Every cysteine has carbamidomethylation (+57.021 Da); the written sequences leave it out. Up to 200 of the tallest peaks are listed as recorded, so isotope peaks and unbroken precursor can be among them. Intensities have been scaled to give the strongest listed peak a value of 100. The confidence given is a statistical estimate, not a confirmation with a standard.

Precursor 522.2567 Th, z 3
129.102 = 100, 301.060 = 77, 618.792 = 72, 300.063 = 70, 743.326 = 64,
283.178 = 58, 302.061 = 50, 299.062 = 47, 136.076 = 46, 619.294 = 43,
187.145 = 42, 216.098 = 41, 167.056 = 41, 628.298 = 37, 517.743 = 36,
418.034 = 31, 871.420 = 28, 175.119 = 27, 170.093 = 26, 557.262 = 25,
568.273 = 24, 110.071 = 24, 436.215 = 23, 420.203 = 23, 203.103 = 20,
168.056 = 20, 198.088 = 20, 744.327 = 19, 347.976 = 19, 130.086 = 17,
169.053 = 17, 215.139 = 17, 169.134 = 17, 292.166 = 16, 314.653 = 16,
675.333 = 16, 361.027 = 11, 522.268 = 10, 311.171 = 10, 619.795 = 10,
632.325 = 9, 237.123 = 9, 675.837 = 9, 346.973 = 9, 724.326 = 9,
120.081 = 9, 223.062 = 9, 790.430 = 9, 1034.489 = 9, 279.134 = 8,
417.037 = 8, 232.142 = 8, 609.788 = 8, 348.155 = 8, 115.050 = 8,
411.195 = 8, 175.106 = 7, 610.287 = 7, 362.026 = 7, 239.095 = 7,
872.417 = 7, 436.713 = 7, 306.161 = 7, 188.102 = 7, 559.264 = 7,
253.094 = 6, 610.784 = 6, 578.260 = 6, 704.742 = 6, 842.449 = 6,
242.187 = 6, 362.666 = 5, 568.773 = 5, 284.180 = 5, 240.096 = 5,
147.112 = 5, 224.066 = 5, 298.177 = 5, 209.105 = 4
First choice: GGTITTYKDAHNMR
Estimated probability: 0.99
PTMs: none | Calculated monoisotopic mass: 1563.7464 Da | Cleavages seen: 12 of 13 | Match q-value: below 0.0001 | Protein's organism: Caenorhabditis elegans | Observed mass: 1563.748 Da | Order taken from the database: none
Assignments: immonium H (110.071), b_2 (115.050), immonium Y (136.076), int. TT-CO (175.106), y_1 (175.119), int. TI-CO (187.145), a_3 (188.102), b_3-H2O (198.088), int. TT (203.103), int. AH (209.105), int. TI (215.139), b_3 (216.098), y_4(2+) (279.134), int. YK (292.166), y_2 (306.161), b_4-H2O (311.171), y_5(2+) (314.653), y_3 (420.203), y_7(2+) (436.215), y_7(2+)+i (436.713), y_8(2+) (517.743), y_4 (557.262), y_9-H2O(2+) (559.264), y_9(2+) (568.273), y_9(2+)+i (568.773), y_10-H2O(2+) (609.788), y_10-H2O(2+)+i (610.287), y_10-H2O(2+)+2i (610.784), y_10(2+) (618.792), y_10(2+)+i (619.294), y_10(2+)+2i (619.795), y_5 (628.298), y_11(2+) (675.333), y_11(2+)+i (675.837), y_6 (743.326), y_6+i (744.327), y_7 (871.420), y_7+i (872.417), y_8 (1034.489)

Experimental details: Sample organism: Caenorhabditis elegans. Young adult worms sonicated in PTS buffer; biotinylated proteins enriched on streptavidin agarose; reduced, alkylated, trypsin digested, detergent removed, C18 desalted. The sample: material: whole animals, neuronal proteins labelled by TurboID; genotype: pan-neuronal pkc-1(A160E) gain of function; pan-neuronal TurboID; time: young adult; extract: streptavidin-enriched proteins, total peptides. Proteins were cut into peptides with trypsin. Acquisition details: instrument Q Exactive HF, fragmentation HCD.